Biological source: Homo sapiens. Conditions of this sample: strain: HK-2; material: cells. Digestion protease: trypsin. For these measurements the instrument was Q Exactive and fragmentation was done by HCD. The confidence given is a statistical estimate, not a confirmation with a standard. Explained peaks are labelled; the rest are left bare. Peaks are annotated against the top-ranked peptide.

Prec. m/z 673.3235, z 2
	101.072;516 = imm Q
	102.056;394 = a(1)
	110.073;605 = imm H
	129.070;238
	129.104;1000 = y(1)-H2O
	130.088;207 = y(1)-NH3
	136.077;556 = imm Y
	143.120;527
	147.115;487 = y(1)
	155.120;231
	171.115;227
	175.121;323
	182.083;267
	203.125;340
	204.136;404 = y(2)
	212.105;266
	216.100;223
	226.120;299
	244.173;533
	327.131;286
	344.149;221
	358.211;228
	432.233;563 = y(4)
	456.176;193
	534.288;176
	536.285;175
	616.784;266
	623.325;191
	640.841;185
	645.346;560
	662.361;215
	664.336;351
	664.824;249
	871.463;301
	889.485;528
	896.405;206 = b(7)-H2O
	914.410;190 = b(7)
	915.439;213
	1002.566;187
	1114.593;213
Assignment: EQDYHLQPMGK
Match confidence: 0.30
Runners-up: anything else, probability 0.70
Measured neutral mass: 1344.632 Da